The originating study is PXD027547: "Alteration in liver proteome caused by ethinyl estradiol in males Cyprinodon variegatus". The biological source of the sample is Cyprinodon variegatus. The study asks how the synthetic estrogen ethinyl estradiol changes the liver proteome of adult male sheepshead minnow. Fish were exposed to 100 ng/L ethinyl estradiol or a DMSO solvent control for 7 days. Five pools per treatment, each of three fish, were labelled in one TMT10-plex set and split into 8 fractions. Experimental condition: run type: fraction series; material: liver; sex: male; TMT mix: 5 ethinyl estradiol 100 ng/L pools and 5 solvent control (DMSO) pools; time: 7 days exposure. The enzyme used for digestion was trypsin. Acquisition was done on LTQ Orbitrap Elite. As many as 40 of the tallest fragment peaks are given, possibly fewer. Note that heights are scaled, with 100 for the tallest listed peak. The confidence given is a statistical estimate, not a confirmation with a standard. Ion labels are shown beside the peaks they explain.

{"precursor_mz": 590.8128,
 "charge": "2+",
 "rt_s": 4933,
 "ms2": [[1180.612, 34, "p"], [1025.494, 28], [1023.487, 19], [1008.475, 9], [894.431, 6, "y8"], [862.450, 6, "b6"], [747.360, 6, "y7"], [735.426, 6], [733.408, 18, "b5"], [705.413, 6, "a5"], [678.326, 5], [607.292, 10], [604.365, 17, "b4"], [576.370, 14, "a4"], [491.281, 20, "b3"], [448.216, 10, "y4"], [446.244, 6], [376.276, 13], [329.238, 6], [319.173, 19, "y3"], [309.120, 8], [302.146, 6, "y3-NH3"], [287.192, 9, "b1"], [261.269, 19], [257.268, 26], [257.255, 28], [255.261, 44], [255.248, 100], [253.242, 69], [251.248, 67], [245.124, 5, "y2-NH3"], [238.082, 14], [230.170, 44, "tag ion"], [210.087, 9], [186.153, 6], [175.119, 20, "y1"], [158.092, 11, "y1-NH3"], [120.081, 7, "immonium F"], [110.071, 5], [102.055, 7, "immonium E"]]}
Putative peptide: (+229.16)-GFGLEEGSR, firm, 99%
Molecular formula: C48[13C]4H82N13[15N]O17; Error: +2.0 ppm; Bonds covered: 7 of 8; Precursor neutral mass: 1179.611 Da; Order not shown by the fragments: G7-S8